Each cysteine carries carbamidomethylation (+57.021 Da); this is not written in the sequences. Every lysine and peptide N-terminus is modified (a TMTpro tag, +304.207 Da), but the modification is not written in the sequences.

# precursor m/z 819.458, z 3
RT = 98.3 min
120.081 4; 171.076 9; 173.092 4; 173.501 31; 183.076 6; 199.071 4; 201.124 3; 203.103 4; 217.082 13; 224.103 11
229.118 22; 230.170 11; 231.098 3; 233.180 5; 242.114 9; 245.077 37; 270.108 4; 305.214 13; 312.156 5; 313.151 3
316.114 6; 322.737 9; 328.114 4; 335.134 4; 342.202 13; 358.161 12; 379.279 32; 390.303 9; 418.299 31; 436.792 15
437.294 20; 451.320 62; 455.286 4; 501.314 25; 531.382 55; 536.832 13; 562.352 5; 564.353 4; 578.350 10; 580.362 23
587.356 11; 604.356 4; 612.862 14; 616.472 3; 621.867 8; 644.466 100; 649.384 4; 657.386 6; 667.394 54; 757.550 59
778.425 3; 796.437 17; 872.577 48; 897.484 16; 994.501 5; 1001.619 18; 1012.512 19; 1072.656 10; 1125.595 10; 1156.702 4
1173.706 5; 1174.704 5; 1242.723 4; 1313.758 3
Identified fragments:
y1: 451.320
y2: 580.362
y3: 667.394
y4: 796.437
y5: 897.484
y6: 1012.512
y7: 1125.595
b1: 418.299
b2: 531.382
b3: 644.466
b4: 757.550
b5: 872.577
b6: 1001.619
b7: 1072.656
b8: 1173.706
y2-18: 562.352
y3-18: 649.384
y4-18: 778.425
y6-18: 994.501
b9-18: 1242.723
b10-18: 1313.758
a1: 390.303
a3: 616.472
int(AT): 173.092
int(DT-18): 199.071
int(LD-28): 201.124
int(TE-28): 203.103
int(DT): 217.082
int(LD): 229.118
int(TE): 231.098
int(DE): 245.077
int(DEA): 316.114
int(LLD): 342.202
int(LDE): 358.161
int(LLLD): 455.286
whole tag: 305.214
b8 M+1: 1174.704
Top candidate: ILLLDEATSALDTESEK (0.99)
Mods: only the fixed ones
Molecular formula: C95[13C]14H184N20[15N]4O38
Calculated monoisotopic mass: 2455.3554 Da
Explained intensity: 72%
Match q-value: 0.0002
Precursor neutral mass: 2455.352 Da
Order taken from the database: S9-A10

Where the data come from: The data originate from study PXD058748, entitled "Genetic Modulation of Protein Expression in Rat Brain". The origin of the sample is Rattus norvegicus. Conditions of this sample: material: whole brain. Digestion enzyme: trypsin. Instrument: Orbitrap Fusion (fragmentation by HCD).